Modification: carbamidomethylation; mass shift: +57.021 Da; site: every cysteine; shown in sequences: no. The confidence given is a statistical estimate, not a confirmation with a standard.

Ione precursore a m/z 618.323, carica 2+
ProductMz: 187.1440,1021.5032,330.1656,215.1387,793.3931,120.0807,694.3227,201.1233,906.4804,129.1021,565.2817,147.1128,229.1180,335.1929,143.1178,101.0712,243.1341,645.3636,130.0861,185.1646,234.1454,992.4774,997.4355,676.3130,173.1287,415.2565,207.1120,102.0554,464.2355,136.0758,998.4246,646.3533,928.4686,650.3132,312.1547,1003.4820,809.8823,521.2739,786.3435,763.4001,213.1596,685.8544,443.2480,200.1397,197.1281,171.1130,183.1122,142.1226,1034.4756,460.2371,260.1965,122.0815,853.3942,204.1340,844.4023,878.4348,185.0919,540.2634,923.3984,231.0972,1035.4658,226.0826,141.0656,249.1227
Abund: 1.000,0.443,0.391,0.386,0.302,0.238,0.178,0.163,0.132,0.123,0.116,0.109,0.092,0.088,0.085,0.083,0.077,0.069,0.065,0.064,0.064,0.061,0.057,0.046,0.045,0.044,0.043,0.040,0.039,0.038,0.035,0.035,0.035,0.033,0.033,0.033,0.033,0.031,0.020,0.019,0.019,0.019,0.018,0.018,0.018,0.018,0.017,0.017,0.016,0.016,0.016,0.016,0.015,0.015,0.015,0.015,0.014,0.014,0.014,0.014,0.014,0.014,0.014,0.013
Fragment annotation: 102.0554 immonium E; 129.1021 y1-H2O; 130.0861 y1-NH3; 147.1128 y1; 185.1646 int IV-CO; 187.1440 a2; 197.1281 b2-H2O; 201.1233 int LD-CO; 213.1596 int IV; 215.1387 b2; 229.1180 int LD; 231.0972 int ET; 234.1454 y2; 312.1547 b3-H2O; 330.1656 b3; 335.1929 y3; 415.2565 a4; 443.2480 b4; 464.2355 y4; 565.2817 y5; 676.3130 y6-H2O; 694.3227 y6; 793.3931 y7; 906.4804 y8; 1021.5032 y9
ID: TLDIVETETSK
How sure: 99%
Alternatives: none
Modifications: none | Formula: C52H90N12O22 | Cleavages seen: 9 of 10 | Protein: 24-hydroxycholesterol 7-alpha-hydroxylase (CYP39A1, Q9NYL5) | Residues: 250-260 | Organism: Homo sapiens | Neutral mass: 1234.631 Da

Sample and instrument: Biological source: Homo sapiens. Sample details: method: Q Exactive, LC-MS/MS. Ion dissociation was performed by HCD.